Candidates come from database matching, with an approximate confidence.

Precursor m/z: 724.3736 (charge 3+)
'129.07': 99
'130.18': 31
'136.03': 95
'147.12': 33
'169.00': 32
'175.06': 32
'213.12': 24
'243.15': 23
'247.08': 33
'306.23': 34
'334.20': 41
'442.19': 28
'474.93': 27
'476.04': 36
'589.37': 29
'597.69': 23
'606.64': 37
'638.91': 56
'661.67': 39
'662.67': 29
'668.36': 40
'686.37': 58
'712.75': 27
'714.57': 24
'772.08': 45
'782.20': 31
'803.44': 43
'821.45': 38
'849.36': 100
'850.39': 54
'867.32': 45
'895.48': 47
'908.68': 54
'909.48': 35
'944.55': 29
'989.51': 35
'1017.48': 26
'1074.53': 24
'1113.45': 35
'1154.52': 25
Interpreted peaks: 147.12 -> y1 | 589.37 -> y5 | 803.44 -> y7 | 1154.52 -> y10 | 661.67 -> y12++ | 686.37 -> b6 | 849.36 -> b7 | 1017.48 -> b9 | 1074.53 -> b10 | 668.36 -> b6-H2O | 129.07 -> y1-H2O or b2++ | 136.03 -> imm(Y)
Leading candidate: VRTDITYPAGFM[+15.9949]DVISIEK
Match confidence: confident
PTMs: oxidation on M12 | Molecular formula: C97H155N23O31S | Mass error: +0.4 ppm | Backbone bonds with an ion: 7 of 18 | Measured neutral mass: 2170.099 Da | Residues whose order the peaks leave open: V1-T6, P8-A9, F11-M12, D13-V14, I15-E18

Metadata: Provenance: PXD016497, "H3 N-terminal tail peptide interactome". Species: Xenopus laevis. Conditions of this sample: material: egg extract; extract: biotinylated H3.3 N-terminal tail peptide pull-down, streptavidin beads. Proteins were subjected to digestion with trypsin. MS2 spectra: HCD, acquired on Orbitrap Fusion. MS2 resolution: low (0.5 m/z tolerance).